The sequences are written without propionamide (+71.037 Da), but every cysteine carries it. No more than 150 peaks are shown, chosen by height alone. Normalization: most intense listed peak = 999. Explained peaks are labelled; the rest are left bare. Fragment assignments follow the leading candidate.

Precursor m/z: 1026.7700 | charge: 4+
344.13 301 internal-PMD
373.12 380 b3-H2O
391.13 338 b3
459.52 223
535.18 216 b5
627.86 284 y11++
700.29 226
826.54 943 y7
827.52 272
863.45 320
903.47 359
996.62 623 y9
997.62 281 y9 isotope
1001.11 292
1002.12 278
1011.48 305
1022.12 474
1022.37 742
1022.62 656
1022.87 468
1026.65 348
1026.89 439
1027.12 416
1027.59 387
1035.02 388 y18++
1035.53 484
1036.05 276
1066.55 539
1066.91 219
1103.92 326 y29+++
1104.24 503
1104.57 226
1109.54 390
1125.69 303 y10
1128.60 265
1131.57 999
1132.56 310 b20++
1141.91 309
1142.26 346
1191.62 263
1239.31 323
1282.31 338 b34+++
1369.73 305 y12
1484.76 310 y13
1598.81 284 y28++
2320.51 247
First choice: CSEGSFLLTTFPRPVTVEPMDQLDDEEGLPEKLVIK
Estimated confidence: fairly confident, 90%
Calculated mass: 4103.0483 Da; Precursor error: +0.6 ppm; Backbone bonds with an ion: 13 of 35; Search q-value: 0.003; From protein: Non-POU domain-containing octamer-binding protein (Nono, Q99K48); Protein's organism: Mus musculus; Precursor neutral mass: 4103.051 Da

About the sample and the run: Sampled organism(s): Mus musculus. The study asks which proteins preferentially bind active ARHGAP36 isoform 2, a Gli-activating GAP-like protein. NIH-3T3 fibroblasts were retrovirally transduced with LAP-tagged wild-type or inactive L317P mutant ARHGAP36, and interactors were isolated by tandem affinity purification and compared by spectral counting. Sample details: strain: NIH-3T3; material: fibroblast cells; treatment: retroviral transduction of ARHGAP36-LAP; time: 24 hours after transduction; medium: DMEM with 10% calf serum; extract: LAP tandem affinity purification (anti-GFP and S-protein beads), on-bead digest. Digestion enzyme: trypsin.